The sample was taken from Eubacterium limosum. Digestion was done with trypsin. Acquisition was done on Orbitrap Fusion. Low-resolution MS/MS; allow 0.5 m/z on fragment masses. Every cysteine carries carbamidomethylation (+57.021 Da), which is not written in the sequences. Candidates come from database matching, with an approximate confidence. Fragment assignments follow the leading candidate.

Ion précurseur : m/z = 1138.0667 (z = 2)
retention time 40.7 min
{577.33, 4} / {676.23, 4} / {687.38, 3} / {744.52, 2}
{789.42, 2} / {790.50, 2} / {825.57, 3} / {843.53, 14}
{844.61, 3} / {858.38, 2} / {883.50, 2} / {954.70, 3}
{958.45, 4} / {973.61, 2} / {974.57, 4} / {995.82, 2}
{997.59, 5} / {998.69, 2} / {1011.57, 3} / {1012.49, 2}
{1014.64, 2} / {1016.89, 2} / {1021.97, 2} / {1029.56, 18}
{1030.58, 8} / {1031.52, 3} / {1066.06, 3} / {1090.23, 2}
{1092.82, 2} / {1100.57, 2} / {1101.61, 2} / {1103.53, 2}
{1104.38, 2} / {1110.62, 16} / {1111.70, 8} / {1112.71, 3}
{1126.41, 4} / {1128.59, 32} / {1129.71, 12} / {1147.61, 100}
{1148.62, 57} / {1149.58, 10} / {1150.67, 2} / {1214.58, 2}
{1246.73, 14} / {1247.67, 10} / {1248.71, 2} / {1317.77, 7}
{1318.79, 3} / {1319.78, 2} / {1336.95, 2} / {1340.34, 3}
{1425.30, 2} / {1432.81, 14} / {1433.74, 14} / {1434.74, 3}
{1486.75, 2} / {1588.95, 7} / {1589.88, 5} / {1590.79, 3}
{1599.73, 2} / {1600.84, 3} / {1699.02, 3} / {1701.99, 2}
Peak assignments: 577.33 is y5, 687.38 is b6, 744.52 is b7, 789.42 is y7, 825.57 is b8-H2O, 843.53 is b8, 844.61 is b8 13C, 958.45 is b9, 974.57 is y18 2+, 1011.57 is b10-H2O, 1029.56 is b10, 1030.58 is b10 13C, 1110.62 is b11-H2O, 1111.70 is b11-H2O 13C, 1128.59 is b11, 1129.71 is b11 13C, 1147.61 is y10, 1148.62 is y10 13C, 1246.73 is y11, 1247.67 is y11 13C, 1317.77 is y12, 1318.79 is y12 13C, 1432.81 is y13, 1433.74 is y13 13C, 1486.75 is b14, 1588.95 is y15, 1589.88 is y15 13C, 1699.02 is b16, 1701.99 is y16
Top candidate: DLVMDLGVDAVPNFIVDATDR (confidence 99%)
PTMs: none | Precursor error: -0.6 ppm | Explained intensity: 80% | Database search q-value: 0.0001 | Measured neutral mass: 2274.119 Da | Residues whose order the peaks leave open: D1-V3, M4-D5, P12-F14, I15-V16, D17-R21